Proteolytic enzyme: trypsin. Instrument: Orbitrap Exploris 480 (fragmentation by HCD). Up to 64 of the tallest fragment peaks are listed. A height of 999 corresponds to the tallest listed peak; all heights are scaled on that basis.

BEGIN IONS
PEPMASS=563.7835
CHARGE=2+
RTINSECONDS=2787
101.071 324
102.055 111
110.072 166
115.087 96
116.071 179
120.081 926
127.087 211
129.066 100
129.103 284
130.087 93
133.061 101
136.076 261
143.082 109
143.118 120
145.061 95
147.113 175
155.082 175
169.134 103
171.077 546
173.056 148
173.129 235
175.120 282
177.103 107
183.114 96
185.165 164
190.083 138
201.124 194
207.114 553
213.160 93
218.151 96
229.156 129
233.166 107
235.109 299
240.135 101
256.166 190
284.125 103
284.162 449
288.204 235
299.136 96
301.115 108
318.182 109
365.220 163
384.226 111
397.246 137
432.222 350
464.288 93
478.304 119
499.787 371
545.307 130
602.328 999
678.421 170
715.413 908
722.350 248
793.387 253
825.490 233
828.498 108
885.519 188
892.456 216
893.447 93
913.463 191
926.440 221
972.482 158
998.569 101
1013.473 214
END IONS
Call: LSGFGN[+0.9840]FDLR, probability 35%; ISGFGN[+0.9840]FDLR, probability 35%
Mass alone cannot separate the I and L versions.
Neutral mass: 1125.552 Da
Peak labels for the first candidate:
120.081 imm. F
173.129 a2
175.120 y1
183.114 b2-H2O
201.124 b2
240.135 b3-H2O
288.204 y2
722.350 y6
926.440 y8
1013.473 y9